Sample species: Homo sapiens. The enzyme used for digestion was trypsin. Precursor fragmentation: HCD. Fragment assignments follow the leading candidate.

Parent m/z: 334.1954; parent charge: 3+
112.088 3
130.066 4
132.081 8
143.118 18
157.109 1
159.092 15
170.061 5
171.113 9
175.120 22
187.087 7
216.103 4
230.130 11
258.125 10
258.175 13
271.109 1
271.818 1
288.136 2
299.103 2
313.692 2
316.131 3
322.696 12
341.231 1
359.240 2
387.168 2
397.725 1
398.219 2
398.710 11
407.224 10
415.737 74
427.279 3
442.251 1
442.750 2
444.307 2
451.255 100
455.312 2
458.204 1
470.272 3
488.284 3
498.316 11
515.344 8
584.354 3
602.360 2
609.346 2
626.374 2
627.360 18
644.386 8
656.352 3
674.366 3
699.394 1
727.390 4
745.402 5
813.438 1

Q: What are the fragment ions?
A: imm. R-NH3 112.088; a2+ 143.118; y1-H2O+ 157.109; imm. W 159.092; b2+ 171.113; y1+ 175.120; int(AW-CO) 230.130; int(AW) 258.125; y4++ 258.175; int(WE-CO) 288.136; y5-H2O++ 313.692; int(WE) 316.131; y5++ 322.696; int(ALR) 341.231; int(AWE) 387.168; y6-NH3++ 407.224; y6++ 415.737; y3-NH3+ 427.279; y7-H2O++ 442.251; y3+ 444.307; y7++ 451.255; int(AWEA) 458.204; int(EALR) 470.272; y4-NH3+ 498.316; y4+ 515.344; y5-H2O+ 626.374; y5-NH3+ 627.360; y5+ 644.386; y6-NH3+ 813.438

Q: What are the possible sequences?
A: VAWEALRR
Probability: 0.99
Other candidates: -

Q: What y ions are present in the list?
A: y1, y3, y4, y5, y6 and y7.

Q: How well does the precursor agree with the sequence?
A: The m/z calculates to 334.1944, so the error is +3.0 ppm.

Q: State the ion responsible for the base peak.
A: It is y7++ at m/z 451.255: the last 7 residues (AWEALRR), charge 2+.